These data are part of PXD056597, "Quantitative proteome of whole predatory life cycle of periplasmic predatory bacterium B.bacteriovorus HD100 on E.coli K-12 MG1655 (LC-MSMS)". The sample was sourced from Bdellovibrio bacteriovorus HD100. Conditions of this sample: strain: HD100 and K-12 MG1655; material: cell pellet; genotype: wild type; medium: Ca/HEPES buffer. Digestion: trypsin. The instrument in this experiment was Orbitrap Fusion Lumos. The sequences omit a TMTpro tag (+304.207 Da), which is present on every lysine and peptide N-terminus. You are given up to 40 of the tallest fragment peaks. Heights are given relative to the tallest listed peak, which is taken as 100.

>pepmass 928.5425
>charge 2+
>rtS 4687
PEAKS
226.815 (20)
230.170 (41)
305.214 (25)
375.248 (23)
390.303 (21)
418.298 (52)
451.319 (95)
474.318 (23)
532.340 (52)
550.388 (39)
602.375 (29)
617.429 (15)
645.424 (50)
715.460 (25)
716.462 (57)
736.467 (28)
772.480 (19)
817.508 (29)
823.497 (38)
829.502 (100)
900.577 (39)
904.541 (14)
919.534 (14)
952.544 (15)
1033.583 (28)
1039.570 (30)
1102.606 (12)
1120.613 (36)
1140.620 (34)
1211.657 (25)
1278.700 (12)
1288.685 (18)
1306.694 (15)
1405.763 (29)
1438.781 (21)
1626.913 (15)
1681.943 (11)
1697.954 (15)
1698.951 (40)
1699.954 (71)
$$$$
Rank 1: LNLATSESWVK
ID confidence: about even
Not ruled out: LNIATSESWVK (about even)
Leucine and isoleucine cannot be told apart here.
Measured neutral mass: 1855.070 Da
What each peak is (first sequence):
| m/z | ion |
|---|---|
| 451.32 | y(1) |
| 716.46 | b(4) |
| 532.34 | b(2) |
| 418.30 | b(1) |
| 645.42 | b(3) |
| 550.39 | y(2) |
| 823.50 | y(4) |
| 1120.61 | b(8) |
| 1140.62 | y(7) |
| 1039.57 | y(6) |
| 817.51 | b(5) |
| 1405.76 | b(10) |
| 1033.58 | b(7) |
| 736.47 | y(3) |
| 305.21 | intact tag |
| 1211.66 | y(8) |
| 390.30 | a(1) |
| 1438.78 | y(10) |
| 1288.69 | b(9)-H2O |
| 617.43 | a(3) |
| 1306.69 | b(9) |
| 952.54 | y(5) |
| 919.53 | p-H2O²⁺ |
| 904.54 | b(6) |
| 1278.70 | a(9) |
| 1102.61 | b(8)-H2O |